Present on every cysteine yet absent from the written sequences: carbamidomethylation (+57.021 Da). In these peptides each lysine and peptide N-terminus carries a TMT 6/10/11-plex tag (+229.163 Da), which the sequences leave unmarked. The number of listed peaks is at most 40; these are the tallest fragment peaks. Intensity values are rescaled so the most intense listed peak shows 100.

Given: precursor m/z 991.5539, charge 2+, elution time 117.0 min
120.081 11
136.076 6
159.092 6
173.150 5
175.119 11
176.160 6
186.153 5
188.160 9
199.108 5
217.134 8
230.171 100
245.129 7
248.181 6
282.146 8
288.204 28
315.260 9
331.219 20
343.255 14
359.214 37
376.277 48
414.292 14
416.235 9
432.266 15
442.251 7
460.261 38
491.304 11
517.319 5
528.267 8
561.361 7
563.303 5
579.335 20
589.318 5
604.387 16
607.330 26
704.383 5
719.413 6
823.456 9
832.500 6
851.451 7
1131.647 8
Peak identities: 230.17 = intact tag, 376.28 = y1+, 460.26 = b2+, 359.21 = b1+, 607.33 = b3+, 579.34 = a3+, 331.22 = a1+, 604.39 = y3+, 432.27 = a2+, 120.08 = imm(F), 491.30 = y2+, 823.46 = a5+, 1131.65 = y8+, 217.13 = int. FP-CO, 528.27 = int. PTTLD, 245.13 = int. FP, 851.45 = b5+, 442.25 = b2-H2O+, 719.41 = y4+, 832.50 = y5+, 704.38 = b4+, 589.32 = b3-H2O+, 199.11 = int. PT
ID: ETFPFPTTLDIDK
Posterior probability: 99%
Alternative assignments: none
Modifications: only the fixed ones | Monoisotopic mass: 1981.0814 Da | Precursor mass error: +6.0 ppm | Intensity explained: 73% | Cleavages seen: 10 of 12 | From protein: Small membrane A-kinase anchor protein (Q9CPS8) | Species: Mus musculus | Measured neutral mass: 1981.093 Da | Residues whose order the peaks leave open: P6-T8

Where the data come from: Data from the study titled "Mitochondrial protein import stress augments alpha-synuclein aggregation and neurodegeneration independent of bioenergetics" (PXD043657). The sample comes from Mus musculus. The sample: material: spinal cord, Triton X-100 insoluble fraction; extract: 0.5% Triton X-100 insoluble fraction. Peptides were generated by digestion with trypsin. These spectra were measured on Orbitrap Fusion Lumos.